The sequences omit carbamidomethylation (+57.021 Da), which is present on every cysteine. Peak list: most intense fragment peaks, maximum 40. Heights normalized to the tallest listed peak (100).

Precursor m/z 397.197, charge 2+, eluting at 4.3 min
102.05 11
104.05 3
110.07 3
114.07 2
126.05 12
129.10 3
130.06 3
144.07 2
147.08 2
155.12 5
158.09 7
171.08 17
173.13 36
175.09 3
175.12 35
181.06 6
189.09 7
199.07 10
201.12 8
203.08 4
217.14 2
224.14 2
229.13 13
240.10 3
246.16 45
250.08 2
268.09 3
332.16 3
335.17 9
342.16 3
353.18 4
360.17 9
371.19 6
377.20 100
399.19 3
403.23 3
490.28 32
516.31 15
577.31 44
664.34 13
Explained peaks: y1 175.12; y2 246.16; y3 377.20; y4 490.28; y5 577.31; y6 664.34; y1-17 158.09; y2-17 229.13; y3-17 360.17; b2-18 199.07; b4-18 399.19; a1 102.05; a2 189.09; internal SL-28 173.13; internal MA-28 175.09; internal SL 201.12; internal MA 203.08; internal SLM 332.16; immonium M 104.05
Putative peptide: ESSLMAR, probability 50%; else ESSIMAR, probability 50%
These differ only by I and L, which have the same mass.

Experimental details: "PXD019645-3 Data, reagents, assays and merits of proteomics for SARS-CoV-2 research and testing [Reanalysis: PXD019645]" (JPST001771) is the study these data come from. Proteolysis: trypsin. The measurements were made on Orbitrap Fusion Lumos.